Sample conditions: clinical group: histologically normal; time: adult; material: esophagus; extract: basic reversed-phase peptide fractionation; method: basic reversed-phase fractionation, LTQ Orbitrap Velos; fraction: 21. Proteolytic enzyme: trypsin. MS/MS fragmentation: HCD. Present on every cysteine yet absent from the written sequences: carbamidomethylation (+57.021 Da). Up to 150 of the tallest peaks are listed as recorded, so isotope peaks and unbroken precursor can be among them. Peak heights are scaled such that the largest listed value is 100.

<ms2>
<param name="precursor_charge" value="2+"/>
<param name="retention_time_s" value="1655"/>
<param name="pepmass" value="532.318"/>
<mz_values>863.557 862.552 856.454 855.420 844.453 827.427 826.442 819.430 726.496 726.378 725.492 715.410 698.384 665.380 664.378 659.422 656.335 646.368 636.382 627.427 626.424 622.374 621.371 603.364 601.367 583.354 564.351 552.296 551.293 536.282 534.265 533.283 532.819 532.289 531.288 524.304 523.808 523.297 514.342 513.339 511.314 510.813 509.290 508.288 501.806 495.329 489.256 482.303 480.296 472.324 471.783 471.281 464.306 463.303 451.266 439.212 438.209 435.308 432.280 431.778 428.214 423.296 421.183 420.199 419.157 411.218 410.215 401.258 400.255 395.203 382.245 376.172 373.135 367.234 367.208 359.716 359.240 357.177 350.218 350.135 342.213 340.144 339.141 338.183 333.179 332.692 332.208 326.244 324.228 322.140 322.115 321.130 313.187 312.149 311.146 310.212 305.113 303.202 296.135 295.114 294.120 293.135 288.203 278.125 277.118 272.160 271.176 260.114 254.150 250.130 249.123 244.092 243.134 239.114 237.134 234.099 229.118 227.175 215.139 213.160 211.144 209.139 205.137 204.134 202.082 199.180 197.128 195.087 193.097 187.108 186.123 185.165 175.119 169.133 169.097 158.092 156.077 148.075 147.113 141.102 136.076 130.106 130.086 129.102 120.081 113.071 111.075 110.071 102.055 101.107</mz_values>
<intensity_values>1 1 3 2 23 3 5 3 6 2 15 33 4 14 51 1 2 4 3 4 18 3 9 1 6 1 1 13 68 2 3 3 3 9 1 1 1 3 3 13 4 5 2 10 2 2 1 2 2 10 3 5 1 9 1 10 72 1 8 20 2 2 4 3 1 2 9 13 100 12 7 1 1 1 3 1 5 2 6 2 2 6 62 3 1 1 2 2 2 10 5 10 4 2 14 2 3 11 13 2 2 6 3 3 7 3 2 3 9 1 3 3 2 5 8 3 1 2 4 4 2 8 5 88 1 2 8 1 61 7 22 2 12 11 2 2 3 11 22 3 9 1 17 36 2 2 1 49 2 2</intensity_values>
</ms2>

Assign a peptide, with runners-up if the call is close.
  [Carbamyl]-GTHVIIPVGK [near certain, 99%]

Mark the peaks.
{"101.107": "immonium K", "110.071": "immonium H", "111.075": "immonium H iso1", "129.102": "y1-H2O", "130.086": "y1-NH3", "130.106": "y1-H2O iso1", "147.113": "y1", "169.133": "int(PV-CO)", "185.165": "int(VI-CO)", "186.123": "y2-H2O", "187.108": "y2-NH3", "197.128": "int(PV)", "199.180": "int(II-CO)", "202.082": "b2", "204.134": "y2", "205.137": "y2 iso1", "209.139": "int(HV-CO)", "211.144": "int(IP)", "213.160": "int(VI)", "227.175": "int(II)", "237.134": "int(HV)", "239.114": "int(TH)", "254.150": "int(PVG)", "303.202": "y3", "310.212": "int(IPV)", "311.146": "a3", "312.149": "a3 iso1", "321.130": "b3-H2O", "324.228": "int(IIP)", "326.244": "int(VII)", "332.692": "b6^2+", "338.183": "int(THV)", "339.141": "b3", "340.144": "b3 iso1", "350.218": "int(HVI)", "367.234": "int(IPVG)", "382.245": "y4-H2O", "400.255": "y4", "401.258": "y4 iso1", "410.215": "a4", "411.218": "a4 iso1", "420.199": "b4-H2O", "423.296": "int(VIIP)", "431.778": "y8^2+", "432.280": "y8^2+ iso1", "438.209": "b4", "439.212": "b4 iso1", "451.266": "int(THVI)", "463.303": "int(HVII)", "464.306": "int(HVII) iso1", "482.303": "y9^2+", "513.339": "y5", "514.342": "y5 iso1", "523.297": "a5", "523.808": "p-NH3^2+", "524.304": "a5 iso1", "551.293": "b5", "552.296": "b5 iso1", "626.424": "y6", "627.427": "y6 iso1", "636.382": "a6", "646.368": "b6-H2O", "664.378": "b6", "665.380": "b6 iso1", "725.492": "y7", "726.496": "y7 iso1", "862.552": "y8"}

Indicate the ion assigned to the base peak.
The ion at m/z 400.255 is y4, corresponding to the last 4 residues (PVGK), charge 1+.

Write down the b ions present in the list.
b2, b3, b4, b5 and b6.

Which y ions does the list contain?
y1, y2, y3, y4, y5, y6, y7, y8 and y9.